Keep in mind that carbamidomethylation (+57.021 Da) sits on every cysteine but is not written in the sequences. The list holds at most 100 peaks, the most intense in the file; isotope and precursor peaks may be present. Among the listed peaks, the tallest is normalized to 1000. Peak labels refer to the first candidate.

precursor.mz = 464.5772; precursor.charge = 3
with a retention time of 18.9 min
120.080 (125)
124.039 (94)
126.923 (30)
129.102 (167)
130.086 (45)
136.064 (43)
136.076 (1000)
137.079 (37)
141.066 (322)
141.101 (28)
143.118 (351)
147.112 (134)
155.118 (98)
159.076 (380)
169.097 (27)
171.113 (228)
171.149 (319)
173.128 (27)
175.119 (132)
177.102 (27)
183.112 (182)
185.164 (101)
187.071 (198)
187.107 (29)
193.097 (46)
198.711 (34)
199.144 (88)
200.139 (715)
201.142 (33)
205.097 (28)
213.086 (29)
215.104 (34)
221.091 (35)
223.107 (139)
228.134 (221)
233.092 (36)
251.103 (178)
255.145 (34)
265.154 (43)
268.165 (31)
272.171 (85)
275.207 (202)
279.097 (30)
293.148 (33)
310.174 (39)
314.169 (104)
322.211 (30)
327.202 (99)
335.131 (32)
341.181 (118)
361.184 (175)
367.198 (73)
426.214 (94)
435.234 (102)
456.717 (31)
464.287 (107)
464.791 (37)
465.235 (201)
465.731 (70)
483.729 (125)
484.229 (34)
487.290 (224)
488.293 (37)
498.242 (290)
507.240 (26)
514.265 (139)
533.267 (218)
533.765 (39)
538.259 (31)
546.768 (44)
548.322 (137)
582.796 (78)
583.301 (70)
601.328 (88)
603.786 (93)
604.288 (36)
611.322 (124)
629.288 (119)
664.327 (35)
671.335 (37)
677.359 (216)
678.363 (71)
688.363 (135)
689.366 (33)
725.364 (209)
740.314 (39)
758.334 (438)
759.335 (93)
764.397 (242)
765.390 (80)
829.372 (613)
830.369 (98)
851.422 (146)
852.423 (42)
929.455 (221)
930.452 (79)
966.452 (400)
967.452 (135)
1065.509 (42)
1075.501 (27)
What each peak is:
y1+: 147.11
y2+: 275.21
y4+: 487.29
y5+: 601.33
y6+: 688.36
y7+: 851.42
y7++: 426.21
y8+: 966.45
y8++: 483.73
y9+: 1065.51
y9++: 533.27
y10++: 582.80
b2+: 228.13
b3+: 327.20
y1-H2O+: 129.10
y1-NH3+: 130.09
y3-NH3++: 187.11
y6-NH3+: 671.34
b3-NH3+: 310.17
a2+: 200.14
int(VVD): 314.17
int(PDK): 341.18
imm Y: 136.08
imm Y isotope: 137.08
a2+ isotope: 201.14
y8++ isotope: 484.23
y4+ isotope: 488.29
y9++ isotope: 533.77
y10++ isotope: 583.30
y6+ isotope: 689.37
y7+ isotope: 852.42
y8+ isotope: 967.45
First choice: NLVVDYSNPDKK
ID confidence: firm, 99%
Mods: none | Formula: C61H98N16O21 | Calculated mass: 1390.7092 Da | Precursor mass error: +0.4 ppm | Observed mass: 1390.710 Da | Order not fixed by the main ion series: N1-L2, P9-D10
Looks chimeric with: GEGGYGFNLHGER, 3+, precursor 464.88. Ions: y1+ 175.12, b2+ 187.07, y3+ 361.18, y4+ 498.24, y5+ 611.32, y6+ 725.36, y8+ 929.46

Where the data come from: Enzyme: trypsin. Ions fragmented via HCD.